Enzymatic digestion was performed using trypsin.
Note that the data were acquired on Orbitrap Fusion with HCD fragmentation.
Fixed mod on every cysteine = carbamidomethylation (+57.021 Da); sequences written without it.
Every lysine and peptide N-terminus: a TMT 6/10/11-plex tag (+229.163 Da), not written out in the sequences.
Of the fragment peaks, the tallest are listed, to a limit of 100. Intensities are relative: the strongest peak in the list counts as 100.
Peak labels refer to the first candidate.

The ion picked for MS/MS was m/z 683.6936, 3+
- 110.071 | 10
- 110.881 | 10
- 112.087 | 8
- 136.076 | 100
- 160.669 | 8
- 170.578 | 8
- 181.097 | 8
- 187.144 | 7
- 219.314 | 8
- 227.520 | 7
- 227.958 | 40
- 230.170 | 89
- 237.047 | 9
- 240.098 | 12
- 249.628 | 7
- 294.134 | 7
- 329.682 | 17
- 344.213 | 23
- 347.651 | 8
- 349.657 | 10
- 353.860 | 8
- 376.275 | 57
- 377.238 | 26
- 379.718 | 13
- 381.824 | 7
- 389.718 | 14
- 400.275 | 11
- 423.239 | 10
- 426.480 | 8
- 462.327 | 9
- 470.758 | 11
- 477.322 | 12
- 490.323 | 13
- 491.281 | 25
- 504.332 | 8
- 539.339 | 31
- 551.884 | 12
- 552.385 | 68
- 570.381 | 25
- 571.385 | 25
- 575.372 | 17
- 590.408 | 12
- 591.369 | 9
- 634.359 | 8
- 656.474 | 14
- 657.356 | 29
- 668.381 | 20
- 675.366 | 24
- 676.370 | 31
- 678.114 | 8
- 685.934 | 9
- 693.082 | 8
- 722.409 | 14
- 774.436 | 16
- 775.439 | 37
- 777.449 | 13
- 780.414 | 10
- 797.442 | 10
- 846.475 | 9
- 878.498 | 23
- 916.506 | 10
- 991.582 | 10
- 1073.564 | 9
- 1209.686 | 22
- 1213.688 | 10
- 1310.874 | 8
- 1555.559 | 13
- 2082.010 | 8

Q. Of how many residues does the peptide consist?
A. A total of 14 residues.

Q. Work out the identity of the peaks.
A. 376.275 [y1+ +K], 539.339 [y2+ +Y], 668.381 [y3+ +E], 344.213 [b1+ +N], 491.281 [b2+ +F], 675.366 [b4+ +PS], 774.436 [b5+ +V], 916.506 [b7+ +AA], 389.718 [y4-H2O++], 657.356 [b4-H2O+], 136.076 [immonium Y], 230.170 [cleaved tag]

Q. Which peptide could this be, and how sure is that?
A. NFPSVAASSYQEYK [0.99]

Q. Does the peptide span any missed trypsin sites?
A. No missed sites.

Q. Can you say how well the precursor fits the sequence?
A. Referenced to the computed m/z of 683.6946, the error is -1.5 ppm.

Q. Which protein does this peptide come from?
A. Vitellogenin-2 (Yp2, P02844), residues 365 to 378 (other genes whose proteins hold it: 1).

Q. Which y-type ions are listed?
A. y1, y2 and y3.